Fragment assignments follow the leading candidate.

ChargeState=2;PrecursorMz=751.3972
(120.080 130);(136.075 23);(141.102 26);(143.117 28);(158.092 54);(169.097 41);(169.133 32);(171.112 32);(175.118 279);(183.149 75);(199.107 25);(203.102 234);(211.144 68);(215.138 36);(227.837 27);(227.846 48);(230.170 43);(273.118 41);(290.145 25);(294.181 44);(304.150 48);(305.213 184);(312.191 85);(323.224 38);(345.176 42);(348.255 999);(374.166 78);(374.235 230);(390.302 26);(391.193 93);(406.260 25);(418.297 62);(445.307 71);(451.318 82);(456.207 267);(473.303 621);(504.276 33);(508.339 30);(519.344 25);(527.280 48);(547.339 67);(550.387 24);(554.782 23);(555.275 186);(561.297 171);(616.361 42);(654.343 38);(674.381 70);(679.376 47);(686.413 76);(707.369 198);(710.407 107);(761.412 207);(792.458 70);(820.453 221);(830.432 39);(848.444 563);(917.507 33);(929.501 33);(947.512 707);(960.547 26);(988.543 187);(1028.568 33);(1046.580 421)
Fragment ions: 175.118 = y1 +R; 290.145 = y2 +D; 391.193 = y3 +T; 504.276 = y4 +I; 561.297 = y5 +G; 674.381 = y6 +L; 761.412 = y7 +S; 848.444 = y8 +S; 947.512 = y9 +V; 1046.580 = y10 +V; 456.207 = b1 +[TMTpro]-C[Trioxidation]; 555.275 = b2 +V; 654.343 = b3 +V; 158.092 = y1-NH3; 273.118 = y2-NH3; 374.166 = y3-NH3; 830.432 = y8-H2O; 929.501 = y9-H2O; 1028.568 = y10-H2O; 527.280 = a2; 143.117 = int LG-CO; 171.112 = int LG; 215.138 = int IT; 345.176 = int SSLG; 305.213 = tag ion
What it could be:
  [TMTpro]-C[Trioxidation]VVSSLGITDR: 0.90
Modifications: a TMTpro tag on the N-terminus and trioxidation on C1
Precursor mass error: +1.3 ppm
Bond coverage: 10 of 10
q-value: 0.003
Protein match: Protein RRP5 homolog (PDCD11, Q14690)
Position in protein: 151-161
Protein's organism: Homo sapiens
Observed mass: 1500.780 Da
Order not shown by the fragments: none

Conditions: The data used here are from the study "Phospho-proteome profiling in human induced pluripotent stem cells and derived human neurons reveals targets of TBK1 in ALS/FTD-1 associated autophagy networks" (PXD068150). Organism(s): Homo sapiens. Sample details: method: TMTpro 18-plex, Orbitrap HCD MS2. Digestion of the proteins employed trypsin. MS/MS fragmentation: HCD.